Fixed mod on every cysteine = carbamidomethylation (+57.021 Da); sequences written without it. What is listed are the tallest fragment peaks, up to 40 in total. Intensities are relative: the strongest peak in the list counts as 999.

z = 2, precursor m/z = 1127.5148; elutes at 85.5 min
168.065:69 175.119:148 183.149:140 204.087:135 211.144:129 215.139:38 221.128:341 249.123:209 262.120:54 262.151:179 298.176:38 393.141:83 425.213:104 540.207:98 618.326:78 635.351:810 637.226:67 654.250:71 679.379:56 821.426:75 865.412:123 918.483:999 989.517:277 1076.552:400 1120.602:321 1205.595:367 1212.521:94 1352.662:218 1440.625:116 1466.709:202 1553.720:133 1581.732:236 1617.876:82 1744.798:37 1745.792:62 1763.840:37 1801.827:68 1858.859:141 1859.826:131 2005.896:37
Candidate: TFFGGYDNFESAPWPLYSR
Est. probability: 0.99
Modified residues: none | Theoretical neutral mass: 2253.0167 Da | Matched intensity: 76% | Bond coverage: 15 of 18 | Source protein: Uncharacterized protein (DPMN_186528, A0A9D4DNF8) | Location: 377-395 | Order taken from the database: T1-F2, F3-G4, P15-L16
Matched peaks:
y1 175.119
int. PL-CO 183.149
int. PL 211.144
a2 221.128
b2 249.123
int. NF 262.120
y2 262.151
int. YDN 393.141
y3 425.213
int. YDNF 540.207
y5-NH3 618.326
y5 635.351
y6 821.426
y7 918.483
y8 989.517
y9 1076.552
y10 1205.595
y11 1352.662
y12 1466.709
y13 1581.732
y14 1744.798
y14+i 1745.792
y15 1801.827
y17 2005.896

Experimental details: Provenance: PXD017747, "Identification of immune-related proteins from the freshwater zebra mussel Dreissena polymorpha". The analysed material came from Dreissena polymorpha. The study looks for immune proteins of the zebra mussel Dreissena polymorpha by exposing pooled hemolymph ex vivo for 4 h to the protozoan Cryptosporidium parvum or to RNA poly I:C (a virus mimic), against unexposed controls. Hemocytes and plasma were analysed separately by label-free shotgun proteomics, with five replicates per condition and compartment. Proteolytic enzyme: trypsin. What were the spectra measured on? Q Exactive HF.